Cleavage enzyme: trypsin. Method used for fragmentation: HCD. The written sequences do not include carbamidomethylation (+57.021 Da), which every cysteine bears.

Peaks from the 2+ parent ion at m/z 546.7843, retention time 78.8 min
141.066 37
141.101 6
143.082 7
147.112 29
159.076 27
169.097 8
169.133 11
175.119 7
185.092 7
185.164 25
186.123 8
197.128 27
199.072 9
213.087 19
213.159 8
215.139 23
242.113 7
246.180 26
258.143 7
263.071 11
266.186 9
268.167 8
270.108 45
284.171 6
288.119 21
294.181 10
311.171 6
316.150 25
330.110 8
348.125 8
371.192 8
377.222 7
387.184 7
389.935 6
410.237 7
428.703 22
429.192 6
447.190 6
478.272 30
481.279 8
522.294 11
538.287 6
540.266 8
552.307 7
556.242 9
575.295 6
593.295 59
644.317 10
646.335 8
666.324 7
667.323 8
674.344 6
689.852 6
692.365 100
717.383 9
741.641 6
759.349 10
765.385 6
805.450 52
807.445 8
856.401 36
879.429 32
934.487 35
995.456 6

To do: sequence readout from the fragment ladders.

Given a precursor m/z of 546.7843 and a charge of 2+, the neutral mass equals 1091.554 Da.

We read the y series from the C-terminus, starting from water plus a proton (19.018):
y1 147.112: +128.094 = K
y2 246.180: +99.068 = V
y3 377.222: +131.042 = M
y4 478.272: +101.050 = T
y5 593.295: +115.023 = D
y6 692.365: +99.070 = V
y7 805.450: +113.085 = L/I
y8 934.487: +129.037 = E
Final y -> MH+: 158.07 = a mass that would fit A + S, or G + T

b ladder as read from the N-terminus, with a proton (1.007) as the base:
b2 159.076: +158.069 = a mass that would fit A + S, or G + T
b3 288.119: +129.043 = E

Putting the steps together: <gap 158.069>ELVDTMVK. This is not a full sequence. L = Leu or Ile.

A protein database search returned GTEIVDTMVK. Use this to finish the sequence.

Gap 158.069 -> GT (158.069)
Its calculated mass is 1091.553 Da, and the precursor gives 1091.554.

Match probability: 0.99
Fragment matches: b2-H2O (141.066), y1 (147.112), b2 (159.076), int. IV-CO (185.164), int. IV (213.159), y2 (246.180), b3-H2O (270.108), b3 (288.119), int. VDT (316.150), int. DTM-H2O (330.110), int. DTM (348.125), y3 (377.222), int. VDTM (447.190), y4 (478.272), y5 (593.295), y6-H2O (674.344), y6 (692.365), y7 (805.450), y8 (934.487)